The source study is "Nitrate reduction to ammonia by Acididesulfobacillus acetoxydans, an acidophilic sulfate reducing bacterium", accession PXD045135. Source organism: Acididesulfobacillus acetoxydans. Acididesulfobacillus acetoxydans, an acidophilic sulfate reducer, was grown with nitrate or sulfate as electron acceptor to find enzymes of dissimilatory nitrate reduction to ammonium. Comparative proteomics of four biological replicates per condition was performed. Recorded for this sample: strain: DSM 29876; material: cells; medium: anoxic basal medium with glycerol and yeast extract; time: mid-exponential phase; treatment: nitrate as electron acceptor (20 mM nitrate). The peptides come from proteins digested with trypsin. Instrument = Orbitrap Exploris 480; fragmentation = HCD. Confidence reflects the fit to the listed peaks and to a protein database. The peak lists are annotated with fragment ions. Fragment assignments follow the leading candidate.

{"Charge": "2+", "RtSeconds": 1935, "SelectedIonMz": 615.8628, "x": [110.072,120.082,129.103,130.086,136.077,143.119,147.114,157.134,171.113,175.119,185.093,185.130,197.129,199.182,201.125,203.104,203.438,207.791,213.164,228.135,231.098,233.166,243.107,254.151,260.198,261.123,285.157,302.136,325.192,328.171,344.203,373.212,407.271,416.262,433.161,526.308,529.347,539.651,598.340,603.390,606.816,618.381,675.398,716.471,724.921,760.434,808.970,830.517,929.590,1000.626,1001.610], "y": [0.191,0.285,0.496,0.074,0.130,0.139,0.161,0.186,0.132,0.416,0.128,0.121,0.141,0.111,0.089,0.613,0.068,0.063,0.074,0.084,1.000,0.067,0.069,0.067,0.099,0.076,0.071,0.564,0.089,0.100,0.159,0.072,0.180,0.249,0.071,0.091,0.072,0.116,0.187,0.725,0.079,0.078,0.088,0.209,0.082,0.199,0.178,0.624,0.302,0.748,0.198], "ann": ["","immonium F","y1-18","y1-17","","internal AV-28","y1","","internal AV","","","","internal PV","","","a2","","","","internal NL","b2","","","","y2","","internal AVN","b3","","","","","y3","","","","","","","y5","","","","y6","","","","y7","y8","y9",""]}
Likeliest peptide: TEAVNLPVFLK
Estimated confidence: confident, 99%
Other contenders: none found
Calculated mass: 1229.7020 Da; Error: +7.4 ppm; Share of listed intensity explained: 63%; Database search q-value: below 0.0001; From protein: Chromosome partition protein Smc (smc, A0A8S0WHI2); Position in protein: 2-12; Organism: Acididesulfobacillus acetoxydans; Residues whose order the peaks leave open: T1-E2, P7-V8